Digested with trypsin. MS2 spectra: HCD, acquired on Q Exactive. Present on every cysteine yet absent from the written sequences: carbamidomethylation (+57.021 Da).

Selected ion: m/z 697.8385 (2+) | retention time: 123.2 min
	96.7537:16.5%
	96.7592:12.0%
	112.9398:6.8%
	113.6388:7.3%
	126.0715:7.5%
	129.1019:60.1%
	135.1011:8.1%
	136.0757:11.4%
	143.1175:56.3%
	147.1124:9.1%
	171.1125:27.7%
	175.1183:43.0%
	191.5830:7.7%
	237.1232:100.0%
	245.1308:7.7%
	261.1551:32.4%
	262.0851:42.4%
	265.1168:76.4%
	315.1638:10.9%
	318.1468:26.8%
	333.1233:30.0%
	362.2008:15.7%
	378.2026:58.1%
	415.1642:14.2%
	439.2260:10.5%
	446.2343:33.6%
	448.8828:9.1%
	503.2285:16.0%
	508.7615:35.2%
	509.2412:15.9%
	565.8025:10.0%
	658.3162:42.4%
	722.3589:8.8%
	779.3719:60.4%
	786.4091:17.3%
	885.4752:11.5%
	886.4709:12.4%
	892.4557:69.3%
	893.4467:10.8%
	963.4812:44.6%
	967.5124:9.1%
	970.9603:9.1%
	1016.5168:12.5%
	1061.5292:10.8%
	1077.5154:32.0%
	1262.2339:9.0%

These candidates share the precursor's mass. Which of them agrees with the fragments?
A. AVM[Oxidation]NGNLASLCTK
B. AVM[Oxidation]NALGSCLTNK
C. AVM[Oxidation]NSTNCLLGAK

Option B: AVM[Oxidation]NALGSCLTNK. b and y ions that find a matching peak: 5 for A, 11 for B and 5 for C.

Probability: 90%
Fragment matches: 129.1019: y(1)-H2O; 143.1175: a(2); 147.1124: y(1); 171.1125: b(2); 261.1551: y(2); 318.1468: b(3); 333.1233: int. M[Oxidation]NA; 362.2008: y(3); 415.1642: b(4)-NH3; 439.2260: b(5)-CH4SO; 503.2285: b(5); 722.3589: y(6); 779.3719: y(7); 892.4557: y(8); 963.4812: y(9); 1077.5154: y(10)
Probable second peptide in the scan: TYIMVKPDGVDR/2 at m/z 697.36, with 175.1183: y(1); 265.1168: b(2); 378.2026: b(3); 446.2343: y(4); 509.2412: b(4); 658.3162: y(6); 786.4091: y(7); 885.4752: y(8); 1016.5168: y(9)